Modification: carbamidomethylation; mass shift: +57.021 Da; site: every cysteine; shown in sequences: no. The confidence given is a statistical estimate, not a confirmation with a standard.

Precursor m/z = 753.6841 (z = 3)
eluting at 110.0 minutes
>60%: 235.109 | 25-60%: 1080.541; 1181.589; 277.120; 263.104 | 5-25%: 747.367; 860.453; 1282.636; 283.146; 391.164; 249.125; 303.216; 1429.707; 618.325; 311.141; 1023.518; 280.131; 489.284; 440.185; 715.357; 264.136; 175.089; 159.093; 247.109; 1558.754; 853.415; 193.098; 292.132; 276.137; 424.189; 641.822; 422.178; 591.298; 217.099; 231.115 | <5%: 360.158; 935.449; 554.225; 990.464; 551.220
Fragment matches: y2 +RK (303.216); y4 +AD (489.284); y5 +E (618.325); y6 +E (747.367); y7 +L (860.453); y8 +Y (1023.518); y9 +G (1080.541); y10 +T (1181.589); y10++ (591.298); y11 +T (1282.636); y11++ (641.822); y12 +F (1429.707); y12++ (715.357); y13 +E (1558.754); y14++ +F (853.415); b2 +DF (263.104); b3 +Q (391.164); b4 +Y (554.225); y16-NH3++ (990.464); a2 (235.109); int FT-H2O (231.115); int FT (249.125); int QY-CO (264.136); int FQ (276.137); int FE (277.120); int YF-CO (283.146); int QY (292.132); int YF (311.141); int FEF (424.189); int YFE (440.185)
Ranked matches:
1. DFQYFEFTTGYLEEADRK (99%)
Monoisotopic mass: 2258.0168 Da
Mass error: +6.1 ppm
Explained intensity: 89%
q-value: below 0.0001
Observed mass: 2258.030 Da
Residues the ladder does not order: D1-F2, A15-D16, R17-K18

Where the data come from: Sample: Bombyx mori. Experimental condition: material: whole animal; time: egg, freshly laid (white); stage: egg. Protease for the digest: trypsin. Setup: Orbitrap Exploris 480, HCD.